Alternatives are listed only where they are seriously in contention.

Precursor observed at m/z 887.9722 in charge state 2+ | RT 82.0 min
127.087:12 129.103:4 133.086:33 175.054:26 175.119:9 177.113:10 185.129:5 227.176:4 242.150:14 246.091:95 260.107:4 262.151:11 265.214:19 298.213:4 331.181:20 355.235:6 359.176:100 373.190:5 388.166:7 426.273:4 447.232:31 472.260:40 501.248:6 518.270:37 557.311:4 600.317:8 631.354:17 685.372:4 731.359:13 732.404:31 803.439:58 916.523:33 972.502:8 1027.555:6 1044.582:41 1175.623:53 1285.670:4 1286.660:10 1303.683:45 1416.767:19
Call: [Carbamyl]-MALLQMQIATLAGQSR
Conf.: 0.90
Formula: C74H131N23O23S2
Protein: Uncharacterized protein (NITINOP_2681, A0A0S4KUA6)
Order not shown by the fragments: G13-Q14
Peak assignments:
b(3) 359.176
b(2) 246.091
y(8) 803.439
y(11) 1175.623
y(12) 1303.683
y(10) 1044.582
b(4) 472.260
y(5) 518.270
y(9) 916.523
y(4) 447.232
y(7) 732.404
b(1) 175.054
a(3) 331.181
y(13) 1416.767
y(6) 631.354
int. LQ 242.150
b(6) 731.359
y(2) 262.151
y(12)-NH3 1286.660
y(1) 175.119
b(5) 600.317
b(8) 972.502
int. QMQ 388.166
y(5)-NH3 501.248
int. LLQ 355.235
y(10)-NH3 1027.555
int. AL 185.129
int. LQM 373.190
y(12)-H2O 1285.670
int. QM 260.107
int. LL 227.176
int. ALL 298.213
int. ALLQ 426.273

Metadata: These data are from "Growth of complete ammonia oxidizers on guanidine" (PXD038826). Source species: Candidatus Nitrospira inopinata. The digest was prepared with trypsin. The peptide ions were fragmented by HCD; the mass spectrometer was Q Exactive HF.